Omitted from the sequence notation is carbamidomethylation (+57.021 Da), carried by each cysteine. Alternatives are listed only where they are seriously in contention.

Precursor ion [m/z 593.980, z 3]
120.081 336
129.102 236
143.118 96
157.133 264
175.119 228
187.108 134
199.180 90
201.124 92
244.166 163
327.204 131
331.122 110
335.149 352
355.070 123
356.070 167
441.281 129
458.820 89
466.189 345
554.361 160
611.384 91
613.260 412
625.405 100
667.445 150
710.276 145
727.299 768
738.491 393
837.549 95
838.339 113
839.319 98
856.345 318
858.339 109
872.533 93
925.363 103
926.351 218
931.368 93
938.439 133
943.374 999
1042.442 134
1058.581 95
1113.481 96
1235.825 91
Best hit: VKNVLLAVSENFMCR
Certainty: 0.98
Modifications: only the fixed ones
Formula: C77H130N22O22S2
Theoretical neutral mass: 1778.9171 Da
Intensity explained: 74%
Bond coverage: 11 of 14
Precursor neutral mass: 1778.918 Da
Identified fragments:
  120.081 immonium F
  175.119 y1+
  187.108 internal VS
  327.204 internal NVL
  331.122 internal SEN
  335.149 y2+
  441.281 b4+
  466.189 y3+
  554.361 b5+
  613.260 y4+
  667.445 b6+
  710.276 y5-NH3+
  727.299 y5+
  738.491 b7+
  837.549 b8+
  838.339 y6-H2O+
  839.319 y6-NH3+
  856.345 y6+
  925.363 y7-H2O+
  926.351 y7-NH3+
  943.374 y7+
  1042.442 y8+
  1113.481 y9+

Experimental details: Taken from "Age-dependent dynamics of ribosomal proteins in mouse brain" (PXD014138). Taxon: Mus musculus. Conditions of this sample: strain: CD-1 IGS. The proteins had been digested by trypsin. Acquisition instrument: Orbitrap Fusion.